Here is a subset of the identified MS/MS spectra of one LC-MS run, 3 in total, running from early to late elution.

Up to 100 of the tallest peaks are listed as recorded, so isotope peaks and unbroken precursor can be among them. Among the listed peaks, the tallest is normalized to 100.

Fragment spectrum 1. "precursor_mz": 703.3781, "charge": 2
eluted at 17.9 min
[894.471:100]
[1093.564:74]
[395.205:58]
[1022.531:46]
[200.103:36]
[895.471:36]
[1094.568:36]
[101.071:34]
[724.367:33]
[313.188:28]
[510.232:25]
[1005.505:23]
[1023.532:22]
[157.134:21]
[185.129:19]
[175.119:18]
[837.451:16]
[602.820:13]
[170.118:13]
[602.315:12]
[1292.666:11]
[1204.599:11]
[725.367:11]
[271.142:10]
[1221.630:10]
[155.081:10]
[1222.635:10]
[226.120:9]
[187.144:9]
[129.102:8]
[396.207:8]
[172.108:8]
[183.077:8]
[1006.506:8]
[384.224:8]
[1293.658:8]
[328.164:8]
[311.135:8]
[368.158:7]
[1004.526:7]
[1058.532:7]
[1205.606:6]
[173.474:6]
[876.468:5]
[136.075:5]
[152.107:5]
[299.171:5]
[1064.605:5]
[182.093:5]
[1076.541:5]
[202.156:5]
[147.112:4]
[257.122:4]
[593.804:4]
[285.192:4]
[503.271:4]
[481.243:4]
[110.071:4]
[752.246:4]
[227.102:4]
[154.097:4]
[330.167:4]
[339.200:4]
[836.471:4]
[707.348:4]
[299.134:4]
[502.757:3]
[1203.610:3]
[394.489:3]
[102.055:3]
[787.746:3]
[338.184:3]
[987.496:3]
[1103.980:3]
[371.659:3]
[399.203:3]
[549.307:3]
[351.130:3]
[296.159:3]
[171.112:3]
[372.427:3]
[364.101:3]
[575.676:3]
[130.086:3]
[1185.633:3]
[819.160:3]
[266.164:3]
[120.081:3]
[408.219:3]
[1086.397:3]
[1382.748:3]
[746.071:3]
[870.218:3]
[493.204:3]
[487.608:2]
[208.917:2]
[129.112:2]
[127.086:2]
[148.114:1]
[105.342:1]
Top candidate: IAQAQGLK[hydroxyisobutyryl]DGYR (0.90)
Chemical formula: C61H100N18O20
Theoretical neutral mass: 1404.7361 Da
Error: +3.9 ppm
Source protein: Adenosine 5'-monophosphoramidase HINT2 (Hint2, Q9D0S9)
Residues: 121-132
Ion assignments: 101.071 Imm-Q | 129.112 Imm-R | 136.075 Imm-Y | 157.134 a2 | 171.112 int GL | 172.108 int AQ-28 | 175.119 y1 | 185.129 b2 | 200.103 int AQ | 271.142 int AQA | 285.192 a3 | 296.159 b3-17 | 299.171 int QGL | 313.188 b3 | 328.164 int QAQ | 330.167 int K[hydroxyisobutyryl]D | 338.184 y2 | 384.224 b4 | 395.205 y3 | 396.207 y3 M+1 | 399.203 int AQAQ | 493.204 y4-17 | 510.232 y4 | 602.315 y10-18(2+) | 602.820 y10-18(2+) M+1 | 724.367 y5 | 725.367 y5 M+1 | 837.451 y6 | 876.468 y7-18 | 894.471 y7 | 895.471 y7 M+1 | 1004.526 y8-18 | 1005.505 y8-17 | 1006.506 y8-17 M+1 | 1022.531 y8 | 1023.532 y8 M+1 | 1076.541 y9-17 | 1093.564 y9 | 1094.568 y9 M+1 | 1203.610 y10-18 | 1204.599 y10-17 | 1205.606 y10-17 M+1 | 1221.630 y10 | 1222.635 y10 M+1 | 1292.666 y11 | 1293.658 y11 M+1

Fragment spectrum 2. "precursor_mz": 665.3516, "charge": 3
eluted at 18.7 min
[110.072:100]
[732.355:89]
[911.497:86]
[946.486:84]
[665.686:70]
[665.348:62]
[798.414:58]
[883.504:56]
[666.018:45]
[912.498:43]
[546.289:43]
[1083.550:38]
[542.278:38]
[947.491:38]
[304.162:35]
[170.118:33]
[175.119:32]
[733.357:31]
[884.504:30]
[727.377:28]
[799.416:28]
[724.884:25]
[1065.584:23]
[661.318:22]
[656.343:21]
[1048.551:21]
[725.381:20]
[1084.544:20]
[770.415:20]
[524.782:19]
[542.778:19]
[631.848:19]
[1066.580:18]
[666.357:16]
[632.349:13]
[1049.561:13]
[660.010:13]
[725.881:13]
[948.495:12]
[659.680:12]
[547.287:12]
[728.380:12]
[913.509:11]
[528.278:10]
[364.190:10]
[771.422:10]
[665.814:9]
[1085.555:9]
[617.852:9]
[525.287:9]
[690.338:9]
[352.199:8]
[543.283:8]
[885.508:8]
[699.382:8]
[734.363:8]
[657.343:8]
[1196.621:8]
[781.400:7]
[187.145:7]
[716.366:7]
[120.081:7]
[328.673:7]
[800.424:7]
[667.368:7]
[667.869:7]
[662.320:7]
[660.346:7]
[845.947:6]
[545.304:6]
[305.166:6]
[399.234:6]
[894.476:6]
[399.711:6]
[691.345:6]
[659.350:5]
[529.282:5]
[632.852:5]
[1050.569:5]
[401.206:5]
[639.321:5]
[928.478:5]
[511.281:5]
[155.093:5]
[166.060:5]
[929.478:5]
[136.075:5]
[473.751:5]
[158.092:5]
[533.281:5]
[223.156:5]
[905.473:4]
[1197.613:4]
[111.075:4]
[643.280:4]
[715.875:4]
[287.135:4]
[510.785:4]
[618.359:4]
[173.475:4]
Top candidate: RLEEQAALHK[hydroxyisobutyryl]ADIEER (0.90)
Chemical formula: C84H140N26O30
Theoretical neutral mass: 1993.0229 Da
Error: +5.1 ppm
Source protein: Plectin (Plec, Q9QXS1)
Residues: 2024-2039
Ion assignments: 110.072 Imm-H | 111.075 Imm-H M+1 | 158.092 y1-17 | 175.119 y1 | 287.135 y2-17 | 304.162 y2 | 305.166 y2 M+1 | 328.673 b5(2+) | 352.199 int HK[hydroxyisobutyryl] | 364.190 b6(2+) | 399.234 b3 | 399.711 b7(2+) | 401.206 int K[hydroxyisobutyryl]AD | 473.751 y7(2+) | 524.782 b9(2+) | 525.287 b9(2+) M+1 | 528.278 b4 | 529.282 b4 M+1 | 542.278 y8(2+) | 542.778 y8(2+) M+1 | 543.283 y8(2+) M+2 | 546.289 y4 | 631.848 b10(2+) | 632.349 b10(2+) M+1 | 632.852 b10(2+) M+2 | 639.321 b5-17 | 656.343 b5 | 657.343 b5 M+1 | 659.350 precursor-18(3+) | 659.680 precursor-17(3+) | 660.010 precursor-17(3+) M+1 | 660.346 precursor-17(3+) M+2 | 661.318 y5 | 662.320 y5 M+1 | 665.348 precursor(3+) | 665.686 precursor(3+) M+1 | 666.018 precursor(3+) M+2 | 666.357 precursor(3+) M+3 | 699.382 a6 | 715.875 b12-18(2+) | 716.366 b12-17(2+) | 724.884 b12(2+) | 725.381 b12(2+) M+1 | 725.881 b12(2+) M+2 | 727.377 b6 | 728.380 b6 M+1 | 732.355 y6 | 733.357 y6 M+1 | 734.363 y6 M+2 | 770.415 a7 | 771.422 a7 M+1 | 798.414 b7 | 799.416 b7 M+1 | 800.424 b7 M+2 | 845.947 b14(2+) | 883.504 a8 | 884.504 a8 M+1 | 885.508 a8 M+2 | 894.476 b8-17 | 911.497 b8 | 912.498 b8 M+1 | 913.509 b8 M+2 | 928.478 y7-18 | 929.478 y7-18 M+1 | 946.486 y7 | 947.491 y7 M+1 | 948.495 y7 M+2 | 1048.551 b9 | 1049.561 b9 M+1 | 1050.569 b9 M+2 | 1083.550 y8 | 1084.544 y8 M+1 | 1085.555 y8 M+2 | 1196.621 y9

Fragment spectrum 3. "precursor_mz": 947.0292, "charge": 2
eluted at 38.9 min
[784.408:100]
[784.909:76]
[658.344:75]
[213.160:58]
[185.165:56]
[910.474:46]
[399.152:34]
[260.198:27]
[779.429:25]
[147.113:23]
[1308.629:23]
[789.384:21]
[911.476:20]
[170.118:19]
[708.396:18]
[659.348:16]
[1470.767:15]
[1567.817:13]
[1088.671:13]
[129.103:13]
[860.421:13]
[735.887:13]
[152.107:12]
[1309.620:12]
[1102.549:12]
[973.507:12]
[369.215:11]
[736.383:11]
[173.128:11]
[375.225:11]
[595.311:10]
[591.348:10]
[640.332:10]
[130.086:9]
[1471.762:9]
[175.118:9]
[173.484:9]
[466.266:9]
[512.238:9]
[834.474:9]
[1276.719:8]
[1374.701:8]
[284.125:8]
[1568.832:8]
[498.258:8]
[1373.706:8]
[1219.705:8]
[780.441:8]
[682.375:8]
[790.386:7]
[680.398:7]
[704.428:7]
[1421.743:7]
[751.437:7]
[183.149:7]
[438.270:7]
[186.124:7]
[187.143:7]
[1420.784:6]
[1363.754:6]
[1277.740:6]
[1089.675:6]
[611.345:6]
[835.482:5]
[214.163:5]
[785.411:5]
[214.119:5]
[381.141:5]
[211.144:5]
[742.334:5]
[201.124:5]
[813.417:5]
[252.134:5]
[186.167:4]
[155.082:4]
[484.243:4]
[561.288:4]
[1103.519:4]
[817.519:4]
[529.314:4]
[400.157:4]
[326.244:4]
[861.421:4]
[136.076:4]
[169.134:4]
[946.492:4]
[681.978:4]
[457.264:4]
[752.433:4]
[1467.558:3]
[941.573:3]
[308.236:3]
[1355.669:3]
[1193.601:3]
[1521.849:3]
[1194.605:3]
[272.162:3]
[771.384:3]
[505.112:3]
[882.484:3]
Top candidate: VILPPGK[hydroxyisobutyryl]ELAMPGEDLK (0.90)
Chemical formula: C86H145N19O26S
Theoretical neutral mass: 1892.0329 Da
Error: +5.8 ppm
Source protein: Elongation factor Tu, mitochondrial (Tufm, Q8BFR5)
Residues: 389-405
Ion assignments: 129.103 y1-18 | 130.086 y1-17 | 147.113 y1 | 155.082 int PG | 183.149 int LP-28 | 185.165 a2 | 186.167 a2 M+1 | 211.144 int LP | 213.160 b2 | 214.163 b2 M+1 | 252.134 int PPG | 260.198 y2 | 272.162 int GK[hydroxyisobutyryl] | 284.125 int PGE | 308.236 b3-18 | 326.244 b3 | 369.215 int PGK[hydroxyisobutyryl] | 375.225 y3 | 399.152 int PGED | 400.157 int PGED M+1 | 457.264 int K[hydroxyisobutyryl]EL | 466.266 int PPGK[hydroxyisobutyryl] | 498.258 int PGK[hydroxyisobutyryl]E | 512.238 int PGEDL | 561.288 y5 | 595.311 int PPGK[hydroxyisobutyryl]E | 611.345 int PGK[hydroxyisobutyryl]EL | 640.332 y6-18 | 658.344 y6 | 659.348 y6 M+1 | 682.375 int PGK[hydroxyisobutyryl]ELA | 708.396 int PPGK[hydroxyisobutyryl]EL | 735.887 y13(2+) | 736.383 y13(2+) M+1 | 784.408 y14(2+) | 784.909 y14(2+) M+1 | 785.411 y14(2+) M+2 | 789.384 y7 | 790.386 y7 M+1 | 860.421 y8 | 861.421 y8 M+1 | 973.507 y9 | 1102.549 y10 | 1373.706 y12 | 1374.701 y12 M+1 | 1470.767 y13 | 1471.762 y13 M+1 | 1567.817 y14 | 1568.832 y14 M+1

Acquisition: The sample was sourced from Mus musculus. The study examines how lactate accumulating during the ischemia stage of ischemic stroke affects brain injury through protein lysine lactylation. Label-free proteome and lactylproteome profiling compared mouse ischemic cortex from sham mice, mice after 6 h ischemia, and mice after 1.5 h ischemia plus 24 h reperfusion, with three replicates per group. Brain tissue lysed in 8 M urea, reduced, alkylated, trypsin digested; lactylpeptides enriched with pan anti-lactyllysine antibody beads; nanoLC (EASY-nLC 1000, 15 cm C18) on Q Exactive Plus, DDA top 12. The sample was digested using trypsin. The fragmentation method was HCD, and the measurements were made on Q Exactive Plus.